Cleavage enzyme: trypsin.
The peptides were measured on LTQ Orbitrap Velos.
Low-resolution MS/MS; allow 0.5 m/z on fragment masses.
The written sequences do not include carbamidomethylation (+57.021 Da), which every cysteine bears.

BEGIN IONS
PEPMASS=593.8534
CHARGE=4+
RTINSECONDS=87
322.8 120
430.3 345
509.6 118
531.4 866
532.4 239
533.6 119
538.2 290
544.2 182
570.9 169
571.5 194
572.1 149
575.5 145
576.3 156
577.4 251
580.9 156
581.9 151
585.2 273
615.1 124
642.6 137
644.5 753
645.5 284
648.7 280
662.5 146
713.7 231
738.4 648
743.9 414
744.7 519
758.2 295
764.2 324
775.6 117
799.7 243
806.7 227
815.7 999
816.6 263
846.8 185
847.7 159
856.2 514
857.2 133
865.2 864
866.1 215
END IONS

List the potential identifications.
AAGIHLVLATQRPSVDVITGLIK, probability 99%

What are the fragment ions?
- 430.3: y4
- 531.4: y5
- 644.5: y6
- 713.7: y13++
- 764.2: y14++
- 799.7: y15++
- 856.2: y16++
- 662.5: b7
- 775.6: b8
- 758.2: b15++
- 815.7: b16++
- 865.2: b17++
- 806.7: b16-H2O++
- 322.8: y6++ or b7-H2O++
- 532.4: y5 isotope
- 645.5: y6 isotope

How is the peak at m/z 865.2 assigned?
At m/z 865.2 the ion is b17++, which denotes the first 17 residues (AAGIHLVLATQRPSVDV), charge 2+.

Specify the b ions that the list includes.
b7, b8, b15, b16 and b17.

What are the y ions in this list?
y4, y5, y6, y13, y14, y15 and y16.

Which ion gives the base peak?
The peak at m/z 815.7 is b16++: the first 16 residues (AAGIHLVLATQRPSVD), charge 2+.